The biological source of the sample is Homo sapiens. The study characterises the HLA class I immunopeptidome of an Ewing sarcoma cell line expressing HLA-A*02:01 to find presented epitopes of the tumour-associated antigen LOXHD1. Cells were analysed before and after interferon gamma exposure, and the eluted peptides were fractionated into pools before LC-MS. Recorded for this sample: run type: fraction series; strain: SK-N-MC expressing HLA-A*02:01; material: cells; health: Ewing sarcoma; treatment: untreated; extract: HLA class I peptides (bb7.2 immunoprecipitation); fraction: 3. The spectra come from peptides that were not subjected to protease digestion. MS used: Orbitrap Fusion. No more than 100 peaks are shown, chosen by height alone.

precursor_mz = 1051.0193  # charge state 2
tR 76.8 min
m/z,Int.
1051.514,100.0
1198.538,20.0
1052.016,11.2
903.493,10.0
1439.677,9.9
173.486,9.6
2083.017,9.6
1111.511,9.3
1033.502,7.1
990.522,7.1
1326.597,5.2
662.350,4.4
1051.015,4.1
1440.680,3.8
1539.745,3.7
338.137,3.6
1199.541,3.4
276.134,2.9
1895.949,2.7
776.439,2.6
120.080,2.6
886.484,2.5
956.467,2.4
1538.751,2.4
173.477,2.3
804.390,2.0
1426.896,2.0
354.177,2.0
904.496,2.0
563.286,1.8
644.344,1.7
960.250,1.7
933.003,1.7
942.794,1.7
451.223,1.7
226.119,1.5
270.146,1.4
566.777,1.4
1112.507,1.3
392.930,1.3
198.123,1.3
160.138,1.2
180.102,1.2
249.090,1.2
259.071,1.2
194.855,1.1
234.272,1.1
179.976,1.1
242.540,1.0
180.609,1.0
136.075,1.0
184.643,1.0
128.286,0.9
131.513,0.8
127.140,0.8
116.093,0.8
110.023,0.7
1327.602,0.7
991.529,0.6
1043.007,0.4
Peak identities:
y3 +M[Oxidation]TA	338.137
y4 +I	451.223
y10	1111.511
y11 +S	1198.538
y12 +Q	1326.597
y13 +L	1439.677
y14 +V	1538.751
b2 +FQ	276.134
b5 +STV	563.286
b6 +V	662.350
b8 +LQ	903.493
b9 +S	990.522
b6-18	644.344
prec^2	1051.015
internal-PQ-28	198.123
internal-PQ	226.119
internal-M[Oxidation]T	249.090
internal-PQQ	354.177
F immonium	120.080
Y immonium	136.075
b8 iso1	904.496
b9 iso1	991.529
y10 iso1	1112.507
y11 iso1	1199.541
y12 iso1	1327.602
y13 iso1	1440.680
y14 iso1	1539.745
Ranked matches: {"FQSTVVLQSPQQSGYIM[Oxidation]TA": "fairly confident"}
Mods: oxidation on M17
Formula: C92H145N23O31S
Calculated mass: 2100.0198 Da
Intensity explained: 38%
Backbone bonds with an ion: 8 of 18
Protein: R3H domain-containing protein 1 (R3HDM1, Q15032)
Residues: 569-587
Observed mass: 2100.024 Da
Order not shown by the fragments: F1-Q2, S3-V5, P10-Y15, M17-A19